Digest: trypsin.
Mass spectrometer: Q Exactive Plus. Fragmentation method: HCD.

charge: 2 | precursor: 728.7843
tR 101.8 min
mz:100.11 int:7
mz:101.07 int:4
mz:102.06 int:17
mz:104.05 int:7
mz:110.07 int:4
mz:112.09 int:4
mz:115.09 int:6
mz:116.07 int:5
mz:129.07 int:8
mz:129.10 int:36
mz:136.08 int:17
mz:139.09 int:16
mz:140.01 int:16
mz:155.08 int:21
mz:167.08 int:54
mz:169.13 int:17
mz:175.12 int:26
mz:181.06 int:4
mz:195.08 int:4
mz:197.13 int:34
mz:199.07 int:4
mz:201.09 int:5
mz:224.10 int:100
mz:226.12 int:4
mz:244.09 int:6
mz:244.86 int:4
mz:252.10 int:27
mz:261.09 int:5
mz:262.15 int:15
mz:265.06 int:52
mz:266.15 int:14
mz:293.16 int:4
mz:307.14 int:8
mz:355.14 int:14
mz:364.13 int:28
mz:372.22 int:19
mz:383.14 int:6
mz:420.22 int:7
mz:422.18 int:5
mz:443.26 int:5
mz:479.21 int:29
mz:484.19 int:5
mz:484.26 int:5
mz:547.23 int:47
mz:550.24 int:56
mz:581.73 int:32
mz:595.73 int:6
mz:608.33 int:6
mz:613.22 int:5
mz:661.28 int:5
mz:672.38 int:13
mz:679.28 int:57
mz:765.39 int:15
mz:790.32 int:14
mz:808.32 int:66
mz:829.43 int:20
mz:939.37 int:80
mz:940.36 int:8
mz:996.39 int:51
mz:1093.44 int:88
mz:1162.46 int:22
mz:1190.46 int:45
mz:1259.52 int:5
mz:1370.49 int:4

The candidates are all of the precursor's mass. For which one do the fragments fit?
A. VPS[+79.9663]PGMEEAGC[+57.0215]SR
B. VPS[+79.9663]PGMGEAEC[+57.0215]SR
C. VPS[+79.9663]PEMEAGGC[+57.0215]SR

A. Number of matched b and y ions: 13 for A, 10 for B and 9 for C.

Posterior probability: 99%
Fragment annotation:
mz,ion
101.07,internal AG-CO
102.06,immonium E
104.05,immonium M
112.09,immonium R-NH3
129.07,internal AG
155.08,internal PG
169.13,a2+
175.12,y1+
197.13,b2+
201.09,internal EA
261.09,internal ME
262.15,y2+
265.06,internal PS[+79.9663]
266.15,b3-H3PO4+
364.13,b3+
420.22,b5-H3PO4+
422.18,y3+
479.21,y4+
547.23,y10++
550.24,y5+
581.73,y11-H3PO4++
661.28,y6-H2O+
679.28,y6+
790.32,y7-H2O+
808.32,y7+
939.37,y8+
996.39,y9+
1093.44,y10+
1162.46,y11-H3PO4+
1259.52,y12-H3PO4+